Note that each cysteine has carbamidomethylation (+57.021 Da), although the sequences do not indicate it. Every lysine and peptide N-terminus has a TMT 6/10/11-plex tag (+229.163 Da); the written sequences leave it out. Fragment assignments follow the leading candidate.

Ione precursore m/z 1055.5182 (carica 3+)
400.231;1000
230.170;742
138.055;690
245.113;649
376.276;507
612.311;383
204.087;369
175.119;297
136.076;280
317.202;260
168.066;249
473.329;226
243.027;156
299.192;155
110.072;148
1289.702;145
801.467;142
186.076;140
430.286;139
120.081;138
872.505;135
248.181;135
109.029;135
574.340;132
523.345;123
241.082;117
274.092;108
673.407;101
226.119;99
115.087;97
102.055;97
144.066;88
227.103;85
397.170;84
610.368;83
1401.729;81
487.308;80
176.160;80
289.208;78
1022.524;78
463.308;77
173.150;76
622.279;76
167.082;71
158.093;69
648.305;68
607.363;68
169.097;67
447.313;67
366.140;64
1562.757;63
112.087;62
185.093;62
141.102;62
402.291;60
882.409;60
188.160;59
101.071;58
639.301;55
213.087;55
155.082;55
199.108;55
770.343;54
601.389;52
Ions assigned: no assignments
Likeliest peptide: no peptide assigned
Neutral mass: 3163.533 Da

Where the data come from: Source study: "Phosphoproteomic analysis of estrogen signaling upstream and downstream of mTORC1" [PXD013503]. Sampled organism(s): Homo sapiens. Conditions of this sample: strain: MCF-7; material: cells; mixed conditions: estrogen; estrogen plus rapamycin. Spectra from Q Exactive.